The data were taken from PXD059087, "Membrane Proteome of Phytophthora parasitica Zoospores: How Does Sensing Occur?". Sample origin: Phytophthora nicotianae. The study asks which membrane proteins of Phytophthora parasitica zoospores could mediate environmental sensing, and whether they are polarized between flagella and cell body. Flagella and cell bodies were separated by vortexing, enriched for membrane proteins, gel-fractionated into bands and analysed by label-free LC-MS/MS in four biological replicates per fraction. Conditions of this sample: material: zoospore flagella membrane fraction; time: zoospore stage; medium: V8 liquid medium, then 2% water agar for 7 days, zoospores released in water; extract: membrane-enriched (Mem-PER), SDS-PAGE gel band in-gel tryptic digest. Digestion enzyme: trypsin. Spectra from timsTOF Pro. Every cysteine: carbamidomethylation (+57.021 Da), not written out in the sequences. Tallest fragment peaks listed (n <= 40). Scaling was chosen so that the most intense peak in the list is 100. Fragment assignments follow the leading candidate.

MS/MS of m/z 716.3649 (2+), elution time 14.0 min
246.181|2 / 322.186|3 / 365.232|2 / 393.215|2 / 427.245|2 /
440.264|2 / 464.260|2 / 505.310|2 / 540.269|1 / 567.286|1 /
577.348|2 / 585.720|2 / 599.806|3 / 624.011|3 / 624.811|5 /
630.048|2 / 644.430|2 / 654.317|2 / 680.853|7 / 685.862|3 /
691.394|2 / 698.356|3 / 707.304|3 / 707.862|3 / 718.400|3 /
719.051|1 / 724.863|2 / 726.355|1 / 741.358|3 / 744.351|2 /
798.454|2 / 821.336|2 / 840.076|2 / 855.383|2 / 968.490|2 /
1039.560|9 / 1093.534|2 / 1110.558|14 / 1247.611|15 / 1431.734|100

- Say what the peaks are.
  - 567.286: y5
- 654.317: y6
- 741.358: y7
- 855.383: y8
- 968.490: y9
- 1247.611: y12
- 680.853: y13^2
- 322.186: b3
- 464.260: b5
- 577.348: b6
- 691.394: b7
- 1110.558: b12
- 1093.534: b12-17
- 707.862: prec-17^2
- 1431.734: prec

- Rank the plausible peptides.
  ALHAALNSSSSAFR
Probability: 90%

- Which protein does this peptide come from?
  Non-canonical poly(A) RNA polymerase (AM588_10007319, W2JQ72), residues 368 to 381 (not unique: other genes encoding it, 1).

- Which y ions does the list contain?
  y5, y6, y7, y8, y9, y12 and y13.

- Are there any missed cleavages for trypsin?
  No site was missed.

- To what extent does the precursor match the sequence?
  That is an error of -7.9 ppm, since the calculated m/z is 716.3706.